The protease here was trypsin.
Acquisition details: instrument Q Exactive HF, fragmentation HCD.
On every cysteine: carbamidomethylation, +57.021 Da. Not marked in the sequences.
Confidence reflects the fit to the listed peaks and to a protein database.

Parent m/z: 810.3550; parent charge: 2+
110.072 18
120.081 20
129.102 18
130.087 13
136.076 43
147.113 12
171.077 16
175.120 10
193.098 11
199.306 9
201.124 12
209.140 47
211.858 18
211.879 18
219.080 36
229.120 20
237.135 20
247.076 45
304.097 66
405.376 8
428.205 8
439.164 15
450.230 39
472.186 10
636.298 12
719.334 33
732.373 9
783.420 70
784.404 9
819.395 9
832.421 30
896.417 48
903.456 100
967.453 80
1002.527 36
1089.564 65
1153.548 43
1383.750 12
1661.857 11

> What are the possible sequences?
DMGYSVALM[Oxidation]ADSTSR
Chance of being right: 0.99

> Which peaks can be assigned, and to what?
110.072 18 n/a
120.081 20 n/a
129.102 18 n/a
130.087 13 n/a
136.076 43 imm. Y
147.113 12 n/a
171.077 16 n/a
175.120 10 y1
193.098 11 n/a
199.306 9 n/a
201.124 12 n/a
209.140 47 n/a
211.858 18 n/a
211.879 18 n/a
219.080 36 a2
229.120 20 n/a
237.135 20 n/a
247.076 45 b2
304.097 66 b3
405.376 8 n/a
428.205 8 n/a
439.164 15 internal-MGYS
450.230 39 y4
472.186 10 n/a
636.298 12 y6
719.334 33 y7-CH4SO
732.373 9 n/a
783.420 70 n/a
784.404 9 n/a
819.395 9 n/a
832.421 30 y8-CH4SO
896.417 48 y8
903.456 100 y9-CH4SO
967.453 80 y9
1002.527 36 y10-CH4SO
1089.564 65 y11-CH4SO
1153.548 43 y11
1383.750 12 n/a
1661.857 11 n/a

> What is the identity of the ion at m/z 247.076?
Ion b2 is the peak at m/z 247.076: the first 2 residues (DM), charge 1+.

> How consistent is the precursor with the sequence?
Error in ppm: -0.8 (calculated m/z 810.3556).

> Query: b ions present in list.
b2 and b3.